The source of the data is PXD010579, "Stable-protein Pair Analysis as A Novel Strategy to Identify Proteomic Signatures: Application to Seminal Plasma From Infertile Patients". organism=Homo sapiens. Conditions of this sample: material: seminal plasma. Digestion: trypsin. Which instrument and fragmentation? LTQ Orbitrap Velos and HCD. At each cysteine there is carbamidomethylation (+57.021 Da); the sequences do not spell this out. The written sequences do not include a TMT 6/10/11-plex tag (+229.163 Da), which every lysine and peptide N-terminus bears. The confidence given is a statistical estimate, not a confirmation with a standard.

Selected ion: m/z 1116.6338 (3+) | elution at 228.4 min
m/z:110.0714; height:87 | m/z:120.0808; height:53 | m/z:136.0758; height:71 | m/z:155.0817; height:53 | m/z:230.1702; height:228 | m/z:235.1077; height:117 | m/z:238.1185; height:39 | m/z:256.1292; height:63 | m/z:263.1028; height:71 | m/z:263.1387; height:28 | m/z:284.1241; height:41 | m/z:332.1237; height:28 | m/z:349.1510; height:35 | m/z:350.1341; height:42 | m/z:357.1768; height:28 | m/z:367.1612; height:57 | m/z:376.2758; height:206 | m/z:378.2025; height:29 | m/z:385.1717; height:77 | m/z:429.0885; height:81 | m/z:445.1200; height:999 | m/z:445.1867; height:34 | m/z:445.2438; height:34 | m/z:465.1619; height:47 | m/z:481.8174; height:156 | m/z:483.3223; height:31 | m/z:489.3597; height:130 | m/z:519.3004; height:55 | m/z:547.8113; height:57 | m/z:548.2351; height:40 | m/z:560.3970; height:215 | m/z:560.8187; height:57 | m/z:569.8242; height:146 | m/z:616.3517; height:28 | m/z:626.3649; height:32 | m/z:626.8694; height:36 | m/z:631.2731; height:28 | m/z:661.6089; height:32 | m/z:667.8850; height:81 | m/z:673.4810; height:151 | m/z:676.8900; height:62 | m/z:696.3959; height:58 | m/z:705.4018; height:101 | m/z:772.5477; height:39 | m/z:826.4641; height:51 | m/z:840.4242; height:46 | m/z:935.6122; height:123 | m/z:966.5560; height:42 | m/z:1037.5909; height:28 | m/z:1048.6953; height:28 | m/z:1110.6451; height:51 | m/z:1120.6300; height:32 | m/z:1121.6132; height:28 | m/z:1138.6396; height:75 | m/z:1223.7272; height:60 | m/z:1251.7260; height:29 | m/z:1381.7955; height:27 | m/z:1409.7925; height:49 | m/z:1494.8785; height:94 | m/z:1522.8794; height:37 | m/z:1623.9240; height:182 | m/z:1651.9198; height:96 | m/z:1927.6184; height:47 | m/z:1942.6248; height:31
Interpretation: PRPGVTEATITGLEPGTEYTIYVIALK (high, 99%)
Modified residues: only the fixed ones
Calculated mass: 3346.8794 Da
Explained intensity: 59%
Protein match: Fibronectin (FN1, P02751)
Location: 2042-2068
Organism: Homo sapiens
Order taken from the database: P1-R2, P3-E7, P15-T20
Annotation:
136.08,Y immonium
155.08,int(PG)
230.17,cleaved tag
238.12,int(PGT-18)
256.13,int(PGT)
263.14,int(YV)
284.12,int(EPG)
376.28,y1
378.20,int(YTI)
385.17,int(EPGT)
483.32,b2
489.36,y2
519.30,b8(2+)
548.24,int(PGTEY)
560.40,y3
560.82,b9-18(2+)
569.82,b9(2+)
626.36,b10(2+)
626.87,b10(2+) 13C
667.89,b11-18(2+)
673.48,y4
676.89,b11(2+)
696.40,b12-18(2+)
705.40,b12(2+)
772.55,y5
826.46,b14(2+)
935.61,y6
966.56,b7
1037.59,b8
1048.70,y7
1110.65,a9
1120.63,b9-18
1121.61,b9-17
1138.64,b9
1223.73,a10
1251.73,b10
1381.80,a12
1409.79,b12
1494.88,a13
1522.88,b13
1623.92,a14
1651.92,b14